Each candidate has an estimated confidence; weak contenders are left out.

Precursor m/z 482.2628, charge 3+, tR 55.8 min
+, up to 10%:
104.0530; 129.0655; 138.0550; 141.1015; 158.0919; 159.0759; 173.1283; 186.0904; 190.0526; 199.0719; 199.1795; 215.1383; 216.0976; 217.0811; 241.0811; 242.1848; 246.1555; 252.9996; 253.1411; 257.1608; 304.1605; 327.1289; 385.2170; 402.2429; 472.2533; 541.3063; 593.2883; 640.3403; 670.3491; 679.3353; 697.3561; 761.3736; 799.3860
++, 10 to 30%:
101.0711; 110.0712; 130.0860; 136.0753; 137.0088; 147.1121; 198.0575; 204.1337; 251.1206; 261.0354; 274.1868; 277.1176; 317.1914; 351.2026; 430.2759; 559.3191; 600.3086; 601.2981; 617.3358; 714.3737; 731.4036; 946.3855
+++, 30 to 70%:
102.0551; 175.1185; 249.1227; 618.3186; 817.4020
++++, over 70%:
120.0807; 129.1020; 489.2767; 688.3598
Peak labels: y1 (175.1185); y2 (274.1868); y3 (402.2429); y4 (489.2767); y5 (618.3186); y6 (731.4036); b2 (242.1848); b6 (714.3737); y1-NH3 (158.0919); y2-NH3 (257.1608); y3-NH3 (385.2170); y4-NH3 (472.2533); y5-H2O (600.3086); y5-NH3 (601.2981); b6-NH3 (697.3561); imm(Q) (101.0711); imm(E) (102.0551)
Hits: {"LKQQSELQ(+0.98)SQVR": "98%"}
Mass error: -1.1 ppm
Neutral mass: 1443.767 Da
Stretches of unproven order: L1-K2, Q3-E6

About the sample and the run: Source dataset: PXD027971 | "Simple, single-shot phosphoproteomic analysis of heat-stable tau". The study's record names Macaca mulatta and Rattus norvegicus. Sample conditions: material: dorsolateral prefrontal cortex; time: 15.5 years of age; age group: young; extract: heat-stable fraction, total lysate (unenriched). Peptides were generated by digestion with trypsin. The instrument used was Q Exactive.